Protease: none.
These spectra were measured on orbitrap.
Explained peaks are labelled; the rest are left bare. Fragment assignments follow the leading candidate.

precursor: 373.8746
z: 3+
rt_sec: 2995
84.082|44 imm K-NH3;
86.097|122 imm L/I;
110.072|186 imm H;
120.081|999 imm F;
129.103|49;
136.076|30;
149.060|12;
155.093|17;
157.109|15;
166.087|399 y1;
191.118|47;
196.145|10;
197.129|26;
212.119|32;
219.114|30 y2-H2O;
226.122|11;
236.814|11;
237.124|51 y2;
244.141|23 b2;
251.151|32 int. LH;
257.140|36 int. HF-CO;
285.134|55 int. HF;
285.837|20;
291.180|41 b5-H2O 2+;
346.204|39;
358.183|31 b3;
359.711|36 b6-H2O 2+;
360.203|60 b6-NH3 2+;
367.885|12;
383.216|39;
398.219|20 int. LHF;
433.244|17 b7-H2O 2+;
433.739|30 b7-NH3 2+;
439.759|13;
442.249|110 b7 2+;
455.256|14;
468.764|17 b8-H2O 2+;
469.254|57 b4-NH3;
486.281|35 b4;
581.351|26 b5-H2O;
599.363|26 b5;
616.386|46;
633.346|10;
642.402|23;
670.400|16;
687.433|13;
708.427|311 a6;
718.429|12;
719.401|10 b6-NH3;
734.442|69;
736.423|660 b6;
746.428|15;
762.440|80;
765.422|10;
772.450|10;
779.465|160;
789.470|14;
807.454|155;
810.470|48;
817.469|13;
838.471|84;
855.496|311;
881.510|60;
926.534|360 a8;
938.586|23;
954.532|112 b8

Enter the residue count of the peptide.
Number of residues: 9.

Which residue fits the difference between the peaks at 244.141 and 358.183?
Subtraction gives 114.042, which matches the residue mass of asparagine (N) (114.043).

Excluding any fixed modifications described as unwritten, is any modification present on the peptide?
No modifications to list.

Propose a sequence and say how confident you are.
RSNKLHFAF 0.99